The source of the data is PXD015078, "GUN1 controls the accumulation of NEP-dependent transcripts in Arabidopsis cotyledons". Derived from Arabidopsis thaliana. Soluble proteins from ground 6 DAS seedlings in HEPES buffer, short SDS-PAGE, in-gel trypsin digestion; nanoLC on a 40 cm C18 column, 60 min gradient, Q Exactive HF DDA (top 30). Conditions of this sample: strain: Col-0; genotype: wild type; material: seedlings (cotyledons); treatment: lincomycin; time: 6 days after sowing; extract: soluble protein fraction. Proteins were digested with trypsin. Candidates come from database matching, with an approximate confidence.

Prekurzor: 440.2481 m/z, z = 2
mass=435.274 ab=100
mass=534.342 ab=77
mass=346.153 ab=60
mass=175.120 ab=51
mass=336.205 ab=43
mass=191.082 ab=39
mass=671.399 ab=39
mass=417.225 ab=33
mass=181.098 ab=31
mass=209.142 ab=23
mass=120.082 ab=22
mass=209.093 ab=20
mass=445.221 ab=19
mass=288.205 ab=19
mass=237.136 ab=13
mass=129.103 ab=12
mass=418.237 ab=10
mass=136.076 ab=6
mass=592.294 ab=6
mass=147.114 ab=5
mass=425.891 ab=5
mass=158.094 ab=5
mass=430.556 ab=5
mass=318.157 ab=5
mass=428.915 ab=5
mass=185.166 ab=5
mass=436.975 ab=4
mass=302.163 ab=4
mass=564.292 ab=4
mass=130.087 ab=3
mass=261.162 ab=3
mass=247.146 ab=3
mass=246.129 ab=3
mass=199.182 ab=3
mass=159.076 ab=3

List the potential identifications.
[Gln->pyro-Glu]-QPHVFLR, very high, 99%

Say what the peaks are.
immonium F 120.082
y1-NH3 158.094
y1 175.120
a2 181.098
b2-H2O 191.082
b2 209.093
internal HV-CO 209.142
internal HV 237.136
internal VF 247.146
internal FL 261.162
y2 288.205
a3 318.157
y5^2+ 336.205
b3 346.153
a4 417.225
y3 435.274
b4 445.221
y4 534.342
a5 564.292
b5 592.294
y5 671.399

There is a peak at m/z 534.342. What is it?
m/z 534.342: y4, the last 4 residues (VFLR), charge 1+.

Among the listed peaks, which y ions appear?
y1, y2, y3, y4 and y5.

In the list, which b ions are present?
b2, b3, b4 and b5.

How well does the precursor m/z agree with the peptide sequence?
The calculated value is m/z 440.2454, and the resulting error is +6.1 ppm.